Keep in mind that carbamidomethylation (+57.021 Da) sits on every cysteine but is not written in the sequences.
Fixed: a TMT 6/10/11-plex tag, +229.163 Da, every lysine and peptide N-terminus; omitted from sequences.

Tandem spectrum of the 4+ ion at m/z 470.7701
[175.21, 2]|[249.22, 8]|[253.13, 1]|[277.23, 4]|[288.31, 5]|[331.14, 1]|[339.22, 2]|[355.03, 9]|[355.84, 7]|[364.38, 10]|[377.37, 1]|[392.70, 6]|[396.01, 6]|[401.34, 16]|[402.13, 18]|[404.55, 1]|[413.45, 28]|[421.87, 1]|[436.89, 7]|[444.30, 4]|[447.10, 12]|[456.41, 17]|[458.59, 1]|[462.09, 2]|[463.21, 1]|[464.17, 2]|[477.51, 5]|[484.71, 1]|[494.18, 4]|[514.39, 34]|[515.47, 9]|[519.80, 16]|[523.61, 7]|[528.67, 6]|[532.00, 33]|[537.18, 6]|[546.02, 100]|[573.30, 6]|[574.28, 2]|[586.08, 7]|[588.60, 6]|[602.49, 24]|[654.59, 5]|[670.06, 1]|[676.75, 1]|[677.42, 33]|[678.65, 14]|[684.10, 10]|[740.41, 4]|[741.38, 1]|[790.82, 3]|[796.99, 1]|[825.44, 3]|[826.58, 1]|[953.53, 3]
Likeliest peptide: TIEHDQHIYLLIR (99%)
Mods: only the fixed ones; Formula: C83[13C]4H139N22[15N]O23; Monoisotopic mass: 1879.0519 Da; Precursor mass error: -0.3 ppm; Bond coverage: 11 of 12; Protein match: RNA polymerase (PAPYR_3626, A0ABQ8UP68); Location: 200-212; Order not fixed by the main ion series: T1-I2
Fragment ions:
m/z 546.02: b7++
m/z 514.39: y4
m/z 677.42: y5
m/z 532.00: b11+++
m/z 413.45: b5++
m/z 602.49: b8++
m/z 402.13: b8+++
m/z 456.41: b9+++
m/z 519.80: y8-NH3++ or y8-H2O++
m/z 401.34: y3
m/z 684.10: b9++
m/z 364.38: b7+++
m/z 515.47: y4 13C
m/z 586.08: y9++
m/z 573.30: b3
m/z 528.67: y8++
m/z 654.59: y10++
m/z 477.51: b6++
m/z 288.31: y2
m/z 444.30: b2
m/z 740.41: b10++
m/z 953.53: b6
m/z 825.44: b5
m/z 175.21: y1
m/z 574.28: b3 13C
m/z 826.58: b5 13C

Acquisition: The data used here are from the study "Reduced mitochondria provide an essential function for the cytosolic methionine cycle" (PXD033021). This sample is of Paratrimastix pyriformis origin. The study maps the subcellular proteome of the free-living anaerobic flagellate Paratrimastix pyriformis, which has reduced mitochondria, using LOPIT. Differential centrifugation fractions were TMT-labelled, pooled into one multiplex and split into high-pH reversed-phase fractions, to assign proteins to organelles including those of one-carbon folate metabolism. Recorded for this sample: material: cells; tmt channels: differential centrifugation subcellular fractions (LOPIT). Enzyme used for proteolysis: trypsin. Which instrument and fragmentation? Orbitrap Fusion and CID. MS2 resolution: low (0.5 m/z tolerance).